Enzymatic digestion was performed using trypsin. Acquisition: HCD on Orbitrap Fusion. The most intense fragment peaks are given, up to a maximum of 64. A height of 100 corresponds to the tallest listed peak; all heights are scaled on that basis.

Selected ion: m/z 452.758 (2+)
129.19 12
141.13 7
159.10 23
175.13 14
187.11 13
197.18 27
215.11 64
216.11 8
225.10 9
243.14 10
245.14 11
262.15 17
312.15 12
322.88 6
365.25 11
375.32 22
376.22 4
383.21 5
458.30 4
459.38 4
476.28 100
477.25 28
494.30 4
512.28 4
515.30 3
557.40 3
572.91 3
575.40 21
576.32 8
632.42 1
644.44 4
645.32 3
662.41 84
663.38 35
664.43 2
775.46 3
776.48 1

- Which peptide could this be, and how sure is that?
  ELSVTISR [almost certain]

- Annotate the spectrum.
  476.28,y4
662.41,y6
262.15,y2
312.15,b3-18
243.14,b2
512.28,b5-18
775.46,y7
776.48,y7 isotope

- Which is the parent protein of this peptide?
  Cytospin-B (Specc1, Q5SXY1), residues 109 to 116.

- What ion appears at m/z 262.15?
  The ion y2 gives the peak at m/z 262.15; it corresponds to the last 2 residues (SR), charge 1+.